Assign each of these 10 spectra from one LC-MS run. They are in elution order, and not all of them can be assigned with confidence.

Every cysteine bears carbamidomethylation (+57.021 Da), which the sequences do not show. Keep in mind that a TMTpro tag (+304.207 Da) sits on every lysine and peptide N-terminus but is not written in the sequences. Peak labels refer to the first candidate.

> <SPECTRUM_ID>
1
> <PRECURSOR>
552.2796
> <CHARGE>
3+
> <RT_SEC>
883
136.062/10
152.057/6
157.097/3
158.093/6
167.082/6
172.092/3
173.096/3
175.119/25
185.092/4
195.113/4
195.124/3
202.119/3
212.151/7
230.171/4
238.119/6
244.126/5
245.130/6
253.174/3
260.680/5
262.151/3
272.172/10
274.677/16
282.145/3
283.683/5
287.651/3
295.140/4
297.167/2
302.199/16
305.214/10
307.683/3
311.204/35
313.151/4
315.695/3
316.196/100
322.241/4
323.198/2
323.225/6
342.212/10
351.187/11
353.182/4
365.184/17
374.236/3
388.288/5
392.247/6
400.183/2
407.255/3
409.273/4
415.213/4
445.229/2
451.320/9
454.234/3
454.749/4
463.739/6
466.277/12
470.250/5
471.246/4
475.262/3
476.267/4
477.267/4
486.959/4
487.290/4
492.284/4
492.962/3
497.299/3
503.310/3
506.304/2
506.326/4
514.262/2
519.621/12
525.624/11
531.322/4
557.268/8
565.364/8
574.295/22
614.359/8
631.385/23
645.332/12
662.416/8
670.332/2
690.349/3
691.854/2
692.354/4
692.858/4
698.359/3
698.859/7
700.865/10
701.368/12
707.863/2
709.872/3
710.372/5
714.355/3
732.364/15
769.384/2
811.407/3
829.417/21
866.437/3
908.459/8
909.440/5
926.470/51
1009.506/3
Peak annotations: y1 = 175.119 | y2 = 262.151 | y5 = 574.295 | y5^2 = 287.651 | y6 = 645.332 | y7 = 732.364 | y8 = 829.417 | y8^2 = 415.213 | y9 = 926.470 | y9^2 = 463.739 | b1 = 392.247 | b2^2 = 274.677 | b3^2 = 365.184 | y1-NH3 = 158.093 | y5-NH3 = 557.268 | y7-H2O = 714.355 | y8-H2O = 811.407 | y9-H2O = 908.459 | y9-NH3 = 909.440 | y10-H3PO4 = 1009.506 | b2-NH3 = 531.322 | b3-H3PO4 = 631.385 | b3-H3PO4^2 = 316.196 | b7-H3PO4^2 = 492.284 | a3 = 701.368 | precursor-H3PO4^3 = 519.621 | int PS-CO = 157.097 | int PS-H2O = 167.082 | int PS = 185.092 | int PP = 195.113 | int PPS = 282.145 | int PSQ-H2O = 295.140 | int PSQ = 313.151 | int PPSA = 353.182 | int PSQS = 400.183 | whole tag = 305.214
Ranking:
1) SRT(ph)PPSAPSQSR [secure]
Mass error: +0.6 ppm
Intensity explained: 56%
Protein's organism: Mus musculus
Observed mass: 1653.817 Da

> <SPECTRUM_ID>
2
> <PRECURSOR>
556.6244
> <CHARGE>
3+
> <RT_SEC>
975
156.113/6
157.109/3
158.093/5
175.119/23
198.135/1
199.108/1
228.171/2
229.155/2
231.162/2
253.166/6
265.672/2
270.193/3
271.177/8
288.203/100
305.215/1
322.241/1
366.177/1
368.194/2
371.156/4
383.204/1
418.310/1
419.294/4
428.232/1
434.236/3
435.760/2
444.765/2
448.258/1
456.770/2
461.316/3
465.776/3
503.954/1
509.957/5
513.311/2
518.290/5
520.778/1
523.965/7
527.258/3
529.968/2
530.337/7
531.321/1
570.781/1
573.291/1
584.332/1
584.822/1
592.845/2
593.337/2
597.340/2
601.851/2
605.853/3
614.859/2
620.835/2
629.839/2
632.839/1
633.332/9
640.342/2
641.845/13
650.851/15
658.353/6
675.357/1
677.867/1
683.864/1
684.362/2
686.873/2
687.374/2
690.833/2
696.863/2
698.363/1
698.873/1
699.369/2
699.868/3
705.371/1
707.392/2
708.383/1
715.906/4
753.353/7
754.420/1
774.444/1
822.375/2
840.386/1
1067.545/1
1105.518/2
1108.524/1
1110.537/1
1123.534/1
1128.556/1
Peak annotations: y1 = 175.119 | y2 = 288.203 | y6 = 658.353 | y9^2 = 520.778 | b1 = 461.316 | b1^2 = 231.162 | b9^2 = 690.833 | y1-H2O = 157.109 | y1-NH3 = 158.093 | y2-H2O = 270.193 | y2-NH3 = 271.177 | y6-H2O = 640.342 | b2-H3PO4 = 530.337 | b2-H3PO4^2 = 265.672 | b5-H3PO4^2 = 456.770 | b8-H3PO4^2 = 584.332 | b9-H3PO4^2 = 641.845 | precursor-H3PO4^3 = 523.965 | int PT = 199.108 | int PTGD = 371.156 | int PER = 383.204 | whole tag = 305.215
Ranking:
1) RS(ph)PERPTGDLR [secure]
Mass error: +2.2 ppm
Intensity explained: 56%
Protein's organism: Mus musculus
Observed mass: 1666.851 Da

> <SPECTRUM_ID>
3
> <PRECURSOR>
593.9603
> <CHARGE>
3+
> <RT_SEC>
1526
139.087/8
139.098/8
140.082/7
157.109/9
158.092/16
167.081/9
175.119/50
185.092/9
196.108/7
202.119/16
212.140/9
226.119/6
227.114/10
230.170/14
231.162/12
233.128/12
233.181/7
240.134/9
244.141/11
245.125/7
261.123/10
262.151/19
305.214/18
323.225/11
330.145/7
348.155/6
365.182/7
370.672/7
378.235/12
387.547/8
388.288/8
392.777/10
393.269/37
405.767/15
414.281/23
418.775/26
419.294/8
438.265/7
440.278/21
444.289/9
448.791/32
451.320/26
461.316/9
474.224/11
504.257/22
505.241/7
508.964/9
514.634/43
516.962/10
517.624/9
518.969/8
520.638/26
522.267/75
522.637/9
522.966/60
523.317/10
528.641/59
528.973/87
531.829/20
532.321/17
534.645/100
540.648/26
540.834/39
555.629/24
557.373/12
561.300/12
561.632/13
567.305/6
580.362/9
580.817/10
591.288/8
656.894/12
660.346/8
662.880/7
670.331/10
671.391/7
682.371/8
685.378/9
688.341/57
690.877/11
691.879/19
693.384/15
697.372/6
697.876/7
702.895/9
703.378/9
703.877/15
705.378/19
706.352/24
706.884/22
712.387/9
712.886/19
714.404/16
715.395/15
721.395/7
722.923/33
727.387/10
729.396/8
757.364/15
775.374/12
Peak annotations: y1 = 175.119 | y2 = 262.151 | y4 = 522.267 | b1 = 461.316 | b1^2 = 231.162 | b4^2 = 414.281 | y1-H2O = 157.109 | y1-NH3 = 158.092 | y2-H2O = 244.141 | y2-NH3 = 245.125 | y4-H2O = 504.257 | y4-NH3 = 505.241 | y5-H3PO4 = 591.288 | y6-H3PO4 = 688.341 | b2-NH3 = 557.373 | b4-NH3^2 = 405.767 | b5-H3PO4^2 = 448.791 | b7-H3PO4^2 = 580.817 | precursor-H3PO4^3 = 561.300 | int PYS-H2O = 330.145 | int PYS = 348.155 | whole tag = 305.214 | precursor-H3PO4^3 isotope = 561.632
Ranking:
1) RLPRS(ph)PS(ph)PYSR [secure]
Mass error: +2.0 ppm
Intensity explained: 26%
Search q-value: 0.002
Protein's organism: Mus musculus
Observed mass: 1778.859 Da

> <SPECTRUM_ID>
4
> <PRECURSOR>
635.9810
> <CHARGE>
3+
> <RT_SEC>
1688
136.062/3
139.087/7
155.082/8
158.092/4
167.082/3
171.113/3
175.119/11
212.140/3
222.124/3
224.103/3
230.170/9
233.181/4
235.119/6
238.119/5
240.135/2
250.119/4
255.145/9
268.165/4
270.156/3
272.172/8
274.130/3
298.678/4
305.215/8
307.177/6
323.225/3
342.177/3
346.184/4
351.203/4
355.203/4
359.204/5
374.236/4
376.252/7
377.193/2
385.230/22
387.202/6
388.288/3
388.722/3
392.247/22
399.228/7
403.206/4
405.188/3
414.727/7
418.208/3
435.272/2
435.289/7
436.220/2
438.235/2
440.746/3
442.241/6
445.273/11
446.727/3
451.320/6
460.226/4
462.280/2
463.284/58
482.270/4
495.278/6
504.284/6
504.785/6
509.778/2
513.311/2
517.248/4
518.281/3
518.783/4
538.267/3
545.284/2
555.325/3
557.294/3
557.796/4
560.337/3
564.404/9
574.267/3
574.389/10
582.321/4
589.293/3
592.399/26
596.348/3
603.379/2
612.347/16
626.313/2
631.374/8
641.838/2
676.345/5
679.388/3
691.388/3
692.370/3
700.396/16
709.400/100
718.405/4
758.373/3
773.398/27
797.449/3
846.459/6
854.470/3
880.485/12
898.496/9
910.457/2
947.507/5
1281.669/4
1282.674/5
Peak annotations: y1 = 175.119 | y2 = 272.172 | y3 = 359.204 | y6 = 676.345 | y7 = 773.398 | y7^2 = 387.202 | y8 = 910.457 | b1 = 392.247 | b2 = 463.284 | b3 = 560.337 | b4 = 631.374 | y1-NH3 = 158.092 | y2-NH3 = 255.145 | y3-NH3 = 342.177 | y4-CH4SO = 442.241 | y5-CH4SO = 555.325 | y6-CH4SO = 612.347 | y7-CH4SO = 709.400 | y7-CH4SO^2 = 355.203 | y8-CH4SO = 846.459 | y8-H2O^2 = 446.727 | y9-CH4SO = 947.507 | y11-H3PO4^2 = 589.293 | b2-H2O = 445.273 | b5-H3PO4 = 700.396 | b6-H3PO4 = 797.449 | b7-H3PO4 = 898.496 | b8-H3PO4^2 = 518.281 | a2 = 435.289 | a4 = 603.379 | int APA = 240.135 | int PGL = 268.165 | whole tag = 305.215 | b8-H3PO4^2 isotope = 518.783
Ranking:
1) SAPAS(ph)PTHPGLM(ox)SPR [favoured]
2) SAPASPT(ph)HPGLM(ox)SPR [outside chance]
The peaks do not settle the modification site.
Protein's organism: Mus musculus
Observed mass: 1904.921 Da

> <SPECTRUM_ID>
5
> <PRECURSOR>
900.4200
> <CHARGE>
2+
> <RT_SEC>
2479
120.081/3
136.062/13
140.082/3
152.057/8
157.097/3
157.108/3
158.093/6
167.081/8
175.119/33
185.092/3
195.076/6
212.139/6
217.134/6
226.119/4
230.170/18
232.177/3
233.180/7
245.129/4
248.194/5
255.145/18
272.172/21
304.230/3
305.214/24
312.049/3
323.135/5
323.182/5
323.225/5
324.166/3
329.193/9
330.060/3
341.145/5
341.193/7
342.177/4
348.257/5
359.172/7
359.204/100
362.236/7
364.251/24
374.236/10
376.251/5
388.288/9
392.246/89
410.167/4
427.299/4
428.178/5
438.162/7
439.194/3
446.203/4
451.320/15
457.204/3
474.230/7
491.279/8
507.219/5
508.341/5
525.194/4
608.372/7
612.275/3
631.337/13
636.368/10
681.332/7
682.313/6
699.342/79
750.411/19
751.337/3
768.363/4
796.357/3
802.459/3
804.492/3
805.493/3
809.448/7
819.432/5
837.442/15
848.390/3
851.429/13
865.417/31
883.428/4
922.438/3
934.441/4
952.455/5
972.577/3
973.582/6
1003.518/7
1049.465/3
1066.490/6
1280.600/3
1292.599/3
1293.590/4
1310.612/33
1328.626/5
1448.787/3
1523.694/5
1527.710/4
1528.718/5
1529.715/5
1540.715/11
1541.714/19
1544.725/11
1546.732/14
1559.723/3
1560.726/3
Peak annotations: y1 = 175.119 | y2 = 272.172 | y3 = 359.204 | y4 = 474.230 | y6 = 699.342 | b1 = 392.246 | b3 = 636.368 | b4 = 750.411 | b5 = 837.442 | y1-H2O = 157.108 | y1-NH3 = 158.093 | y2-NH3 = 255.145 | y3-H2O = 341.193 | y3-NH3 = 342.177 | y4-NH3 = 457.204 | y6-H2O = 681.332 | y6-NH3 = 682.313 | y7-H3PO4 = 768.363 | y8-H3PO4 = 865.417 | y9-H3PO4 = 952.455 | y10-H3PO4 = 1066.490 | y12-H3PO4 = 1310.612 | b5-H2O = 819.432 | b7-H3PO4 = 1003.518 | a1 = 364.251 | a3 = 608.372 | a5 = 809.448 | precursor-H3PO4^2 = 851.429 | int SP-CO = 157.097 | int SP-H2O = 167.081 | int SP = 185.092 | int PF-CO = 217.134 | int PQ = 226.119 | int PF = 245.129 | int PQD = 341.145 | int PFN = 359.172 | int PQDS = 428.178 | int PFNS = 446.203 | F immonium = 120.081 | whole tag = 305.214
Ranking:
1) SPFNSPS(ph)PQDSPR [secure]
Mass error: +2.4 ppm
Intensity explained: 65%
Protein's organism: Mus musculus
Observed mass: 1798.825 Da

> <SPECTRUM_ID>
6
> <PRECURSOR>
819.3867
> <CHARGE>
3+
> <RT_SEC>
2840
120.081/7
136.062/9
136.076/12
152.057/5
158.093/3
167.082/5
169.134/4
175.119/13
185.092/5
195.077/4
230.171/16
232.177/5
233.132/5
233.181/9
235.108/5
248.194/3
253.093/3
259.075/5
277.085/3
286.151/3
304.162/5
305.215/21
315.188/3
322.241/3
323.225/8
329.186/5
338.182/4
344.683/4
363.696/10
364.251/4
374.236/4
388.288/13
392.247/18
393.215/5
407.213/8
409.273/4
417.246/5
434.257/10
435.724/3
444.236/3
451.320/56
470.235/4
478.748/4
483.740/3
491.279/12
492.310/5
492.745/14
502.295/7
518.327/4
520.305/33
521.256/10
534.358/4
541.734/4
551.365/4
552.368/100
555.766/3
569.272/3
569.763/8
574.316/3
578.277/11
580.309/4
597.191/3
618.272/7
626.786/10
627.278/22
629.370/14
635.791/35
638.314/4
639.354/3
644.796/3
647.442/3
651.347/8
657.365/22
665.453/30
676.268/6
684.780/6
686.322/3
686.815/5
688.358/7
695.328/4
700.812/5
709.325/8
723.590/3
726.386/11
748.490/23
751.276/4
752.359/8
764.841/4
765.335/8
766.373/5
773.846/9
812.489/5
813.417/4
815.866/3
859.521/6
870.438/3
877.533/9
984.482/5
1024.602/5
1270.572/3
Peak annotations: y1 = 451.320 | y2 = 552.368 | y3 = 665.453 | y4 = 812.489 | b1 = 392.247 | b2 = 520.305 | b3 = 657.365 | b3^2 = 329.186 | b7^2 = 541.734 | b10^2 = 684.780 | y2-H2O = 534.358 | y3-H2O = 647.442 | y4-CH4SO = 748.490 | y5-CH4SO = 877.533 | y6-CH4SO = 1024.602 | b2-H2O = 502.295 | b3-H2O = 639.354 | b4-H3PO4 = 726.386 | b4-H3PO4^2 = 363.696 | b5-H3PO4 = 813.417 | b5-H3PO4^2 = 407.213 | b6-H3PO4 = 870.438 | b6-H3PO4^2 = 435.724 | b7-H3PO4 = 984.482 | b7-H3PO4^2 = 492.745 | b8-H3PO4^2 = 521.256 | b9-H3PO4^2 = 578.277 | b10-H3PO4 = 1270.572 | b10-H3PO4^2 = 635.791 | b10-NH3^2 = 676.268 | b11-H3PO4^2 = 709.325 | b12-H3PO4^2 = 773.846 | a1 = 364.251 | a2 = 492.310 | a3 = 629.370 | int EM(ox)-H2O = 259.075 | int EM(ox) = 277.085 | F immonium = 120.081 | whole tag = 305.215
Ranking:
1) SQHS(ph)SGNGNDFEM(ox)ITK [probable]
Mass error: +1.9 ppm
Intensity explained: 60%
Protein's organism: Mus musculus
Observed mass: 2455.138 Da

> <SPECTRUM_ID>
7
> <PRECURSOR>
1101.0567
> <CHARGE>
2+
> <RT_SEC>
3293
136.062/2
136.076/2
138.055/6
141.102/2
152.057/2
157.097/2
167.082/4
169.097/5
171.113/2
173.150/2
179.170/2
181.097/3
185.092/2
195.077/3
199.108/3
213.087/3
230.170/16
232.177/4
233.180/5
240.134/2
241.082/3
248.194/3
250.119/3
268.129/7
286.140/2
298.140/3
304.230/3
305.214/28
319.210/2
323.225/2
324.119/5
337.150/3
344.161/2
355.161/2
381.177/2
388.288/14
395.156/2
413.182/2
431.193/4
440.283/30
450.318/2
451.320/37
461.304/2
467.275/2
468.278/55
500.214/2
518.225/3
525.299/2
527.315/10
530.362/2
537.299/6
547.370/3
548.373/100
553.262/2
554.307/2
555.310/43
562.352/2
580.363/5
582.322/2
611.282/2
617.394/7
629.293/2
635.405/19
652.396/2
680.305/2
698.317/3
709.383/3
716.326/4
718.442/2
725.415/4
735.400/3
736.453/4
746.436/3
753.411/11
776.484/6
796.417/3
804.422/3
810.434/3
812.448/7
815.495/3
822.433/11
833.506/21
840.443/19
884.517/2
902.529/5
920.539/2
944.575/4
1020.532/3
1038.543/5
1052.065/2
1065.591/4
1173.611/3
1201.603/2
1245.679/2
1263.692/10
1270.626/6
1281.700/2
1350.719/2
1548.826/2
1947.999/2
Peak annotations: y1 = 451.320 | y2 = 548.373 | y3 = 635.405 | y4 = 736.453 | y5 = 833.506 | b1 = 468.278 | b2 = 555.310 | b4 = 753.411 | b5 = 840.443 | b7 = 1038.543 | b8 = 1201.603 | y2-H2O = 530.362 | y3-H2O = 617.394 | y4-H2O = 718.442 | y5-H2O = 815.495 | y6-H3PO4 = 902.529 | y7-H3PO4 = 1065.591 | y9-H3PO4 = 1263.692 | y10-H3PO4 = 1350.719 | y12-H3PO4 = 1548.826 | b2-H2O = 537.299 | b4-H2O = 735.400 | b5-H2O = 822.433 | b7-H2O = 1020.532 | b9-H3PO4 = 1270.626 | a1 = 440.283 | a2 = 527.315 | a4 = 725.415 | a5 = 812.448 | a8 = 1173.611 | precursor-H3PO4^2 = 1052.065 | int SP-CO = 157.097 | int SP-H2O = 167.082 | int PT-CO = 171.113 | int PT-H2O = 181.097 | int SP = 185.092 | int PT = 199.108 | int SPT-H2O = 268.129 | int SPT = 286.140 | Y immonium = 136.076 | whole tag = 305.214
Ranking:
1) YSPTSPTYS(ph)PTSPK [secure]
Mass error: +1.7 ppm
Intensity explained: 73%
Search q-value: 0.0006
Protein's organism: Mus musculus
Observed mass: 2200.099 Da

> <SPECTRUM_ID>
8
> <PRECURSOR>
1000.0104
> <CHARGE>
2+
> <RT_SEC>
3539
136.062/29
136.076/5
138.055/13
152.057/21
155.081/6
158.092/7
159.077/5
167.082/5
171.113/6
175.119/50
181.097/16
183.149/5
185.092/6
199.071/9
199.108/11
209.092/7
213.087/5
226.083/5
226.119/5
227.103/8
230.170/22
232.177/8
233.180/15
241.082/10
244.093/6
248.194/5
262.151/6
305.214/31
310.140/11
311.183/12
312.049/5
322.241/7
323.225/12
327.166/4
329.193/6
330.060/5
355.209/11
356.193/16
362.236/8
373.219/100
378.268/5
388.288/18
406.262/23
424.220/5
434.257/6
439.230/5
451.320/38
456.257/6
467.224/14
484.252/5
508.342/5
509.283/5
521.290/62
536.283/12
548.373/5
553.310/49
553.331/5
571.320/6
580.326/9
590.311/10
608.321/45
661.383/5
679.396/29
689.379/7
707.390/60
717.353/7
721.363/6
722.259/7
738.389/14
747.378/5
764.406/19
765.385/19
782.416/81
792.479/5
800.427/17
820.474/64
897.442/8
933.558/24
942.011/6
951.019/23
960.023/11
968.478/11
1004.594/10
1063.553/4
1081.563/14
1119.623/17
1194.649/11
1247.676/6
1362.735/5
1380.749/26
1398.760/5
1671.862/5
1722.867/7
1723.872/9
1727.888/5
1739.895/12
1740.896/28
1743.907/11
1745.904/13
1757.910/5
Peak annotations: y1 = 175.119 | y3 = 373.219 | b1 = 406.262 | b2 = 521.290 | b3 = 608.321 | b4 = 707.390 | b5 = 820.474 | b6 = 933.558 | b7 = 1004.594 | b8 = 1119.623 | b9 = 1247.676 | y1-NH3 = 158.092 | y3-H2O = 355.209 | y3-NH3 = 356.193 | y4-H3PO4 = 456.257 | y5-H3PO4 = 553.310 | y7-H3PO4 = 782.416 | y8-H3PO4 = 897.442 | y9-H3PO4 = 968.478 | y10-H3PO4 = 1081.563 | y11-H3PO4 = 1194.649 | y13-H3PO4 = 1380.749 | b3-H2O = 590.311 | b4-H2O = 689.379 | a1 = 378.268 | a3 = 580.326 | a4 = 679.396 | a5 = 792.479 | precursor-H3PO4^2 = 951.019 | int TP-CO = 171.113 | int TP-H2O = 181.097 | int TP = 199.108 | int DQ = 244.093 | int QTP = 327.166 | whole tag = 305.214
Ranking:
1) TDSVIIADQTPT(ph)PTR [favoured]
2) TDSVIIADQT(ph)PTPTR [outside chance]
The peaks do not settle the modification site.
Observed mass: 1998.006 Da

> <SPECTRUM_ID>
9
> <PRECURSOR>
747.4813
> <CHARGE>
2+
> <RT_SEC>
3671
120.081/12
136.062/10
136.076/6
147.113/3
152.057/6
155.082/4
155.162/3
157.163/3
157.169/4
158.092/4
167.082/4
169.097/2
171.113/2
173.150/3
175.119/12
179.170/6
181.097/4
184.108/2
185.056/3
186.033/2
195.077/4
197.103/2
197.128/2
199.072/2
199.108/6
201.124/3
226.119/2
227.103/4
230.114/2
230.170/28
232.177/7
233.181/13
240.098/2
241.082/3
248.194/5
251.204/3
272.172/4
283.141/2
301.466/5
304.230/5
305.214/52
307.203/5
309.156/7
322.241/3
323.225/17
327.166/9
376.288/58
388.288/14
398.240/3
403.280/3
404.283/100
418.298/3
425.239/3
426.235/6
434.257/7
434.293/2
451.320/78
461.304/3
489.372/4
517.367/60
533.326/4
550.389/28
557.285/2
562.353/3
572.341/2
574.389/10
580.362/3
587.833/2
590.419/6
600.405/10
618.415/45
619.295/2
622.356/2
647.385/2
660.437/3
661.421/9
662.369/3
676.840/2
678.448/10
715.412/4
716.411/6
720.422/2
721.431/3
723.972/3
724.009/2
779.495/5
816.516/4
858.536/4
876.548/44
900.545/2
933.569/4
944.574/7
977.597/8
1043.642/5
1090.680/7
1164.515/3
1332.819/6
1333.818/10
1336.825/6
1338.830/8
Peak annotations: y1 = 451.320 | y3 = 678.448 | y6 = 977.597 | y7 = 1090.680 | b1 = 404.283 | b2 = 517.367 | b3 = 574.389 | b5 = 816.516 | b7 = 1043.642 | y1-NH3 = 434.293 | y3-H2O = 660.437 | y3-NH3 = 661.421 | a1 = 376.288 | a2 = 489.372 | whole tag = 305.214
Ranking:
1) VLGLELNK [probable]
Mass error: +0.4 ppm
Intensity explained: 44%
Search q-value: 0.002
Protein's organism: Mus musculus
Observed mass: 1492.948 Da

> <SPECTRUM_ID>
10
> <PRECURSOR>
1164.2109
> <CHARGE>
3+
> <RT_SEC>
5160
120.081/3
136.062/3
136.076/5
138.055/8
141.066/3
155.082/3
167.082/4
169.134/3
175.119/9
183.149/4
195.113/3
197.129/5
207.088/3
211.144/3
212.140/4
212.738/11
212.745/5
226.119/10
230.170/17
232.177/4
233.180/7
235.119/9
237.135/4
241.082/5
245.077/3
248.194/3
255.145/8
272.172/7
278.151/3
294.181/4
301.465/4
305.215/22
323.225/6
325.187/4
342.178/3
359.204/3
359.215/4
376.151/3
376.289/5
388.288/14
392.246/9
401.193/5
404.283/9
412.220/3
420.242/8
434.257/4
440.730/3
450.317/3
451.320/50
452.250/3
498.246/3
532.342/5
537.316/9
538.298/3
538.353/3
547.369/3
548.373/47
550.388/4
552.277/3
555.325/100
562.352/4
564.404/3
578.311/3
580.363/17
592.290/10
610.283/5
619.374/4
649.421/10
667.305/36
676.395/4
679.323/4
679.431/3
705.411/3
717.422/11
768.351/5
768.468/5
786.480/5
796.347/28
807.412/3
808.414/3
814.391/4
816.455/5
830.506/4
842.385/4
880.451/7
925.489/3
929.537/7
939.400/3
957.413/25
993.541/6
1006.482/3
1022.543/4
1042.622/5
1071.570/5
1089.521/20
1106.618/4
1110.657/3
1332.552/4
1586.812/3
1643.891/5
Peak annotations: y1 = 451.320 | y2 = 580.363 | y3 = 717.422 | y3^2 = 359.215 | y4 = 830.506 | b1 = 404.283 | b2 = 532.342 | b3 = 619.374 | b4 = 676.395 | b6 = 880.451 | b7 = 993.541 | b8 = 1106.618 | y2-H2O = 562.352 | b6-CH4SO = 816.455 | b7-CH4SO = 929.537 | b8-CH4SO = 1042.622 | a1 = 376.289 | Y immonium = 136.076 | whole tag = 305.215
Ranking:
1) VQSGM(ox)GLILQGYES(ph)GS(ph)EEEGEIHEK [outside chance]
2) VQSGM(ox)GLILQGY(ph)ES(ph)GSEEEGEIHEK [outside chance]
3) VQSGM(ox)GLILQGY(ph)ESGS(ph)EEEGEIHEK [outside chance]
The peaks do not settle the modification site.
Observed mass: 3489.611 Da

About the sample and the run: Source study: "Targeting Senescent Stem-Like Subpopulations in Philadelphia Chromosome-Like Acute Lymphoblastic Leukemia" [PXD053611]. The sample was prepared from Mus musculus. The study looks for mechanisms of therapeutic escape in CRLF2-rearranged Ph-like acute lymphoblastic leukemia patient-derived xenografts treated in vivo with the JAK inhibitor ruxolitinib. Leukemia cells harvested at five treatment timepoints from two xenograft models were combined in one TMT16 phosphoproteomics pool. The pool was fractionated, and each run is one fraction. Experimental condition: run type: fraction series; material: leukemia cells from xenograft; health: CRLF2-rearranged Ph-like B-cell acute lymphoblastic leukemia; treatment: ruxolitinib in vivo; extract: TiO2 phosphopeptide enrichment; mixed channels: ruxolitinib 0, 3, 7, 28, 56 days in two xenograft models; fraction: 6. The proteins were cleaved with trypsin. The instrument was Q Exactive HF, and the fragmentation method was HCD.